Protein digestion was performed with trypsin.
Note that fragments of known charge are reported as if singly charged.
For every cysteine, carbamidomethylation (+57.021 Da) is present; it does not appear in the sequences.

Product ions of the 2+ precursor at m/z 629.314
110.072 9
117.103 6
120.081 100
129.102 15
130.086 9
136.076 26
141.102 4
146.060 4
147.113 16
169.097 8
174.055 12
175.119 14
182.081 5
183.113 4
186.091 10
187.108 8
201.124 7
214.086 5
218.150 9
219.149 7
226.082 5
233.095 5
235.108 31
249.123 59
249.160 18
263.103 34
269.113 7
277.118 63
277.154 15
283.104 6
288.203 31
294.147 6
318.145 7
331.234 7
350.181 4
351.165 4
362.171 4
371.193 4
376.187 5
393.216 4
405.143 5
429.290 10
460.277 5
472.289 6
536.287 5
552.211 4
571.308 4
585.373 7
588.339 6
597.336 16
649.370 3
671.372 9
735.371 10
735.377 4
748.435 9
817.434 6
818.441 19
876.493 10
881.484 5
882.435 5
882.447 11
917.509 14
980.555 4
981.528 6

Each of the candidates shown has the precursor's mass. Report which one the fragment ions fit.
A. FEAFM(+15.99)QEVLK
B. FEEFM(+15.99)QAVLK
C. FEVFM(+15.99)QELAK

Select C (FEVFM(+15.99)QELAK).

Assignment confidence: secure
Matched peaks:
147.113	y1
218.150	y2
331.234	y3
460.277	y4
588.339	y5
735.371	y6
882.435	y7
277.118	b2
376.187	b3
129.102	y1-H2O
130.086	y1-NH3
201.124	y2-NH3
571.308	y5-NH3
671.372	y6-CH4SO
818.441	y7-CH4SO
917.509	y8-CH4SO
249.123	a2
371.193	int. QEL
405.143	int. M(+15.99)QE
552.211	int. FM(+15.99)QE
120.081	imm F